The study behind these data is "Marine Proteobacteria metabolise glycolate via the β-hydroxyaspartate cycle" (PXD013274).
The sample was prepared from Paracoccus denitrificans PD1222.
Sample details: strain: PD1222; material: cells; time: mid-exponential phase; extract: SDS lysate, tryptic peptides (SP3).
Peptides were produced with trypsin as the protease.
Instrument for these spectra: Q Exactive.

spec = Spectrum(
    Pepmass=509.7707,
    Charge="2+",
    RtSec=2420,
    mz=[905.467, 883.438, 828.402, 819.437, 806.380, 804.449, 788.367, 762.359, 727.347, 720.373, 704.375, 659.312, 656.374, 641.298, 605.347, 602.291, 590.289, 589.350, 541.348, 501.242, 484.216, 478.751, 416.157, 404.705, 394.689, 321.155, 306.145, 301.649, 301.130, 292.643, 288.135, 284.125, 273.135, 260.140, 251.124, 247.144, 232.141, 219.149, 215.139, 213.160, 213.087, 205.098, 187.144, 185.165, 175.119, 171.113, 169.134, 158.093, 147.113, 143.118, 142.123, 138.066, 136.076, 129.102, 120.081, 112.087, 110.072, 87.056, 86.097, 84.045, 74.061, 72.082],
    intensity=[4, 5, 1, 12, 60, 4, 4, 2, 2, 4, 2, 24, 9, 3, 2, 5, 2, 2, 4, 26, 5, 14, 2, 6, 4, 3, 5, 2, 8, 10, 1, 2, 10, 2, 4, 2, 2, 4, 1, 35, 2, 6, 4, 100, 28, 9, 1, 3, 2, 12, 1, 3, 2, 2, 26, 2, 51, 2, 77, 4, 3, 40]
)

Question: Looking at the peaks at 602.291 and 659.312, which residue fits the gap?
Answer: Here the gap is 57.021, a match for glycine (G) with its residue mass of 57.021.

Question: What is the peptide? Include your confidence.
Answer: LVFGTPNDR (99%)

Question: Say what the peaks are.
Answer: 185.165 -> a2; 86.097 -> imm. L/I; 806.380 -> y7; 72.082 -> imm. V; 213.160 -> b2; 175.119 -> y1; 120.081 -> imm. F; 501.242 -> y4; 659.312 -> y6; 292.643 -> y5-18^2; 205.098 -> int. FG; 602.291 -> y5; 306.145 -> int. FGT; 484.216 -> y4-17; 394.689 -> y7-18^2; 788.367 -> y7-18; 251.124 -> y4^2; 219.149 -> int. VF-28; 641.298 -> y6-18; 74.061 -> imm. T; 321.155 -> y6-18^2; 158.093 -> y1-17; 112.087 -> imm. R-17; 301.649 -> y5^2; 247.144 -> int. VF; 87.056 -> imm. N; 288.135 -> int. FGT-18
Likely also present: HYDM[Oxidation]LLGR [z=2] - 232.141 -> y2; 301.130 -> b2; 416.157 -> b3; 605.347 -> y5; 720.373 -> y6; 883.438 -> y7